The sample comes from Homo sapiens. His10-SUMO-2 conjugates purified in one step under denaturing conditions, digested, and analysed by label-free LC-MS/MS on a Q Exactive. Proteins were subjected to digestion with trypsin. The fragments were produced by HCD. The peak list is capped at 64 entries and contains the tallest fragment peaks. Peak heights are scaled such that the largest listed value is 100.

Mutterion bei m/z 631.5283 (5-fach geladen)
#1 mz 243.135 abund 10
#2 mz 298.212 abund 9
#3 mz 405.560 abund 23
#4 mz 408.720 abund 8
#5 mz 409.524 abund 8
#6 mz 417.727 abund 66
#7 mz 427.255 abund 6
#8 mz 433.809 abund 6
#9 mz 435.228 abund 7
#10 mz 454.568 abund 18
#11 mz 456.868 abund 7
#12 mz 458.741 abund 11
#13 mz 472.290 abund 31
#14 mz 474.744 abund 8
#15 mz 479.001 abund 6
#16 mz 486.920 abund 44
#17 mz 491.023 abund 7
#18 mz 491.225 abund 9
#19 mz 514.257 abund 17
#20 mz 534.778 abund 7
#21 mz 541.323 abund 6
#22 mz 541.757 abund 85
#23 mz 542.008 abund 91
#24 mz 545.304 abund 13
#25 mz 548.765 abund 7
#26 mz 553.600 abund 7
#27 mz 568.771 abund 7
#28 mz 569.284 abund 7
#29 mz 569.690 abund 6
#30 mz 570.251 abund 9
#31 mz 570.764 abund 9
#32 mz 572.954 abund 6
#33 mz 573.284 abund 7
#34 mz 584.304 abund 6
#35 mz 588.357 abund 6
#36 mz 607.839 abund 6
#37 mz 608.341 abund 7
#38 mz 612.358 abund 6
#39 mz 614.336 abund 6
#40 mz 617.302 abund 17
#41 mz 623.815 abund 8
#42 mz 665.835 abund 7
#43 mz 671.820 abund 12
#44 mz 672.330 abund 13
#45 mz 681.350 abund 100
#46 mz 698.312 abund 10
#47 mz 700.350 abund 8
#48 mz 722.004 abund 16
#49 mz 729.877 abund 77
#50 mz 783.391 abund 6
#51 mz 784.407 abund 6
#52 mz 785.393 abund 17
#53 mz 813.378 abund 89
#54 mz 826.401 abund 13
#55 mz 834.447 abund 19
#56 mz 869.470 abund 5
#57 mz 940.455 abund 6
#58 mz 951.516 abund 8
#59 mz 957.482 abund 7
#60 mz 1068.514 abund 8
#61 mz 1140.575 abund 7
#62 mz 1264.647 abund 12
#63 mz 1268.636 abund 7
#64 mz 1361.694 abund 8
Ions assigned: y4+ (541.323); y5+ +A (612.358); y8+ +TTH (951.516); y10++ +TD (584.304); y11+ +P (1264.647); y12+ +P (1361.694); y12++ (681.350); y12+++ (454.568); y13++ +P (729.877); y13+++ (486.920); b3+ +ALI (298.212); b4+ +E (427.255); b8+ (869.470); y11-H2O++ (623.815); y14-NH3++ (785.393); internal-PQTAGD (570.251)
Peptide: ALIESLNQKPQTAGDQPPPTDTTHATHRK picked at isotope +1 (fairly confident, 85%); else something else (doubtful, 15%)
PTMs: none
Elemental formula: C134H218N42O46
Calculated mass: 3151.6010 Da
Bonds covered: 10 of 28
Protein match: DnaJ homolog subfamily B member 12 (DNAJB12, Q9NXW2)
Protein's organism: Homo sapiens
Residues the ladder does not order: A1-I3, S5-Q8, K9-Q16, T20-D21, T22-H24, T26-K29